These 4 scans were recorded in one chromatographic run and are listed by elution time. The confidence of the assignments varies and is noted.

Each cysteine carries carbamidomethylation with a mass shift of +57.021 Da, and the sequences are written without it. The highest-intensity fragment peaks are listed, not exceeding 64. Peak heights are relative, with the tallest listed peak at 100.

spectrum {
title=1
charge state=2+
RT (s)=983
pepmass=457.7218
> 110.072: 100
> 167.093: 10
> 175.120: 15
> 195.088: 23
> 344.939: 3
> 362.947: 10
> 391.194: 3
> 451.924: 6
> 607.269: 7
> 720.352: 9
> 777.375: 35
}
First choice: HGLSESER, confident
Ions assigned: [(175.120, "y1"), (391.194, "y3"), (607.269, "y5"), (720.352, "y6"), (777.375, "y7"), (195.088, "b2"), (167.093, "a2"), (110.072, "Imm-H")]

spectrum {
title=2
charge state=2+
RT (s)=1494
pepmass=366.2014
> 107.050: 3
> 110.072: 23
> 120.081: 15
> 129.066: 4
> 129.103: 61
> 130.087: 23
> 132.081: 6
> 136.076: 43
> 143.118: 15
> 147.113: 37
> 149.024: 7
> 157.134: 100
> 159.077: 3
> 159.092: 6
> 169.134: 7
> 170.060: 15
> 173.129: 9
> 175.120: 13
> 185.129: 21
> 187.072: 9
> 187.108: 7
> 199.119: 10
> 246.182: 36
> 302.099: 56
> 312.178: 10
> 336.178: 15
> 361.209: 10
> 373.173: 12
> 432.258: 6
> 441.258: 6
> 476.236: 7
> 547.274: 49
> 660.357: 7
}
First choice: ALADDVK, confident
Ions assigned: [(147.113, "y1"), (246.182, "y2"), (361.209, "y3"), (476.236, "y4"), (547.274, "y5"), (660.357, "y6"), (185.129, "b2"), (129.103, "y1-H2O"), (130.087, "y1-NH3"), (157.134, "a2"), (159.077, "int AD-CO"), (187.072, "int AD"), (302.099, "int ADD")]

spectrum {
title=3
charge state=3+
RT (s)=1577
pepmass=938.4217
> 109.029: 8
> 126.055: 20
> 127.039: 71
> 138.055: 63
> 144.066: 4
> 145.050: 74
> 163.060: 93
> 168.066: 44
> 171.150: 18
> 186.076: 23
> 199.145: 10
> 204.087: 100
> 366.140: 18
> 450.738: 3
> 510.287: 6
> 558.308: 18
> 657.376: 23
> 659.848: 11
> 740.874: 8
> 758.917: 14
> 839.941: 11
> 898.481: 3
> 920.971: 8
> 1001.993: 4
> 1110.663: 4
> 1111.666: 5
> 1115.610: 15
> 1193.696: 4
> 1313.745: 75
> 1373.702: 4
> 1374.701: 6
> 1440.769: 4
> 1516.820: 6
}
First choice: no peptide assigned

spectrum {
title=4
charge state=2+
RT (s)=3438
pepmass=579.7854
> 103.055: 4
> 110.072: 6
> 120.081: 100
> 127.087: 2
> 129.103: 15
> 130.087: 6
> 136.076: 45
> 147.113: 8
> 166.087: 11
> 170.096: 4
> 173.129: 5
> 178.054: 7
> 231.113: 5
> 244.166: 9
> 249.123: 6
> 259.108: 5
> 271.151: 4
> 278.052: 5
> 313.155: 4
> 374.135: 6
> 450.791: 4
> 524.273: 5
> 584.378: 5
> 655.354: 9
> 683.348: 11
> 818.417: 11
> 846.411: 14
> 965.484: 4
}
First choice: none found

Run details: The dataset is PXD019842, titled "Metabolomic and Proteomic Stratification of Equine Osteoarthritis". Derived from Equus caballus. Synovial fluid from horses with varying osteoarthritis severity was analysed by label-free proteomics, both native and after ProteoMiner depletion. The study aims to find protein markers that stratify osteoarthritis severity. Recorded for this sample: material: synovial fluid; extract: ProteoMiner depleted. Protease for the digest: trypsin. Instrument of acquisition: Q Exactive.